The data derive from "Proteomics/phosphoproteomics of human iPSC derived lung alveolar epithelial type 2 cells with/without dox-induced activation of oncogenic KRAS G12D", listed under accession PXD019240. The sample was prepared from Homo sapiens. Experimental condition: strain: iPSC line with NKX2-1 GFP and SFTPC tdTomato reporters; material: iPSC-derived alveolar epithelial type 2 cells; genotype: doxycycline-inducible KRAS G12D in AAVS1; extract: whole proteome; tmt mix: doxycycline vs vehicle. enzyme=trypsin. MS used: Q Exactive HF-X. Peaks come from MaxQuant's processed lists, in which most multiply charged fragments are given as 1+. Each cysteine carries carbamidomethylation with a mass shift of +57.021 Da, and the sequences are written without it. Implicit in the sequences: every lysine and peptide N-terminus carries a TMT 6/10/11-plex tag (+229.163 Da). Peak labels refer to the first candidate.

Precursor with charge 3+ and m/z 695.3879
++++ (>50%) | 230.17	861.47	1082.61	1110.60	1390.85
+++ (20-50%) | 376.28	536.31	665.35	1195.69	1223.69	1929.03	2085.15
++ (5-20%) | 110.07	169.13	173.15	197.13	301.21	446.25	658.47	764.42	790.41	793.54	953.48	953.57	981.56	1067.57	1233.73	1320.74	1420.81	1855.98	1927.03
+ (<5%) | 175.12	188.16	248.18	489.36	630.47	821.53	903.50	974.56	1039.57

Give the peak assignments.
y1+ at 376.28 | y2+ at 536.31 | y3+ at 665.35 | y4+ at 764.42 | y5+ at 861.47 | y6+ at 974.56 | b1+ at 301.21 | b2+ at 658.47 | b3+ at 821.53 | b4+ at 981.56 | b5+ at 1110.60 | b6+ at 1223.69 | b7+ at 1320.74 | a2+ at 630.47 | a3+ at 793.54 | a4+ at 953.57 | a5+ at 1082.61 | a6+ at 1195.69 | internal PV-CO at 169.13 | internal PV at 197.13 | cleaved tag at 230.17

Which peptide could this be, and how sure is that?
AKYCELPVECK
Assignment confidence: 0.99

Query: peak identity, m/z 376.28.
The signal at m/z 376.28 corresponds to y1+, namely the last residue (K), charge 1+.

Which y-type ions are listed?
y1, y2, y3, y4, y5 and y6.